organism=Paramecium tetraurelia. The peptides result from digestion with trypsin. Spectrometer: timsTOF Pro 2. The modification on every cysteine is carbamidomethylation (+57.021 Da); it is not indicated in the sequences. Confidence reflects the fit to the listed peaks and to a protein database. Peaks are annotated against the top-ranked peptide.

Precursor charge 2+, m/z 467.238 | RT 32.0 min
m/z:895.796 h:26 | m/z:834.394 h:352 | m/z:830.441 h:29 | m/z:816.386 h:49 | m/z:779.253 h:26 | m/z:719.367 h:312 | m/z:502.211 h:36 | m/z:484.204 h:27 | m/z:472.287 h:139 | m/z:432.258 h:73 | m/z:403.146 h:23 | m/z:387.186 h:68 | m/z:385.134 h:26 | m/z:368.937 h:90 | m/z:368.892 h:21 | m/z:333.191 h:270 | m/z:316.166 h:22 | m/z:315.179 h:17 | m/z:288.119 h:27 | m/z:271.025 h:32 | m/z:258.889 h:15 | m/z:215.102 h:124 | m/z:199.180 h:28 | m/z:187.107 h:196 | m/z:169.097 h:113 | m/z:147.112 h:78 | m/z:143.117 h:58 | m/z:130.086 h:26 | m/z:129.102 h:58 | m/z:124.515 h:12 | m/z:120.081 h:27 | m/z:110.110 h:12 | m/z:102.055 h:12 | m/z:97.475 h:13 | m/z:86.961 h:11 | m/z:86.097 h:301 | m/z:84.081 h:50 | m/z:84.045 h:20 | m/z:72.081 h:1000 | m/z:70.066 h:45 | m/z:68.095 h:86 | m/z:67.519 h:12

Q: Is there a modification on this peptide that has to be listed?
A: No, none.

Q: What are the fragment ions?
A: immonium V 72.081, immonium E-H2O 84.045, immonium K-NH3 84.081, immonium E 102.055, y1-H2O 129.102, y1-NH3 130.086, y1 147.112, a2 187.107, b2 215.102, int GTE 288.119, y2-H2O 315.179, y2-NH3 316.166, y2 333.191, int GTEV 387.186, int DGTE 403.146, y3 432.258, b5-H2O 484.204, b5 502.211, y6 719.367, y7-H2O 816.386, y7 834.394

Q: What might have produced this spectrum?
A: VDGTEVWK
How sure: firm, 99%